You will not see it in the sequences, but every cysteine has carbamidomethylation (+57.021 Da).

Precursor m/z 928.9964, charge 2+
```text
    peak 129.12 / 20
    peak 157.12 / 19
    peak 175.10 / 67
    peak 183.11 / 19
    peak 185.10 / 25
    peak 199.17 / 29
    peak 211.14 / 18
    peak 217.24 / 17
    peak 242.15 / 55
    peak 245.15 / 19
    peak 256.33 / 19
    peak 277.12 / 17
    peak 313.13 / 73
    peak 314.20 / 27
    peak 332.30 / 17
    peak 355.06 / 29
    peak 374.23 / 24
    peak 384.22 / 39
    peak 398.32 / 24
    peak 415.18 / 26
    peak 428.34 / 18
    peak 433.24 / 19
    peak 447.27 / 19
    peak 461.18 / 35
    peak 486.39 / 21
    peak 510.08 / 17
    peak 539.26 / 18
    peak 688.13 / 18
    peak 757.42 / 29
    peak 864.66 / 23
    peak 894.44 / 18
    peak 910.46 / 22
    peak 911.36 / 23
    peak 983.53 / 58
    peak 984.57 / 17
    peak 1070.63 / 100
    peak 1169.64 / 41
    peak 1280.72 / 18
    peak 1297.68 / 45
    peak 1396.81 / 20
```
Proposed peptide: SPFEVQVSPEAGVQKVR
Confidence in the match: 0.99
Lower-ranked matches: none close
Modifications: none | Molecular formula: C82H133N23O26 | Calculated monoisotopic mass: 1855.9792 Da | Cleavages seen: 9 of 16 | Observed mass: 1855.978 Da | Residues whose order the peaks leave open: S1-P2, P9-E10, A11-V16
Peak identities: 157.12 -> a2 or y1-H2O, 175.10 -> y1, 185.10 -> b2, 332.30 -> b3, 384.22 -> y3-H2O, 433.24 -> a4, 461.18 -> b4, 757.42 -> y7, 983.53 -> y9, 984.57 -> y9 M+1, 1070.63 -> y10, 1169.64 -> y11, 1280.72 -> y12-NH3, 1297.68 -> y12, 1396.81 -> y13

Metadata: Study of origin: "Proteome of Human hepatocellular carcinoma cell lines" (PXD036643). The specimen is from Homo sapiens. Proteomic profiling of nine commonly used hepatocellular carcinoma cell lines, with each cell line's digest fractionated by high-pH reversed-phase chromatography into six fractions and analysed by data-dependent LC-MS/MS. The aim is a proteome overview of the cell lines and a spectral library for DIA quantification. The runs here are the six fractions of one replicate of the HCCLM3 cell line. The sample: run type: fraction series; strain: HCCLM3; material: cultured cells; health: hepatocellular carcinoma; medium: DMEM with 10% fetal bovine serum; extract: whole-cell lysate tryptic peptides, high-pH reversed-phase fractionated; fraction: 6. The peptides come from proteins digested with trypsin. Fragmentation was carried out by HCD, with Q Exactive HF as the instrument. Fragment m/z values are accurate only to about 0.5.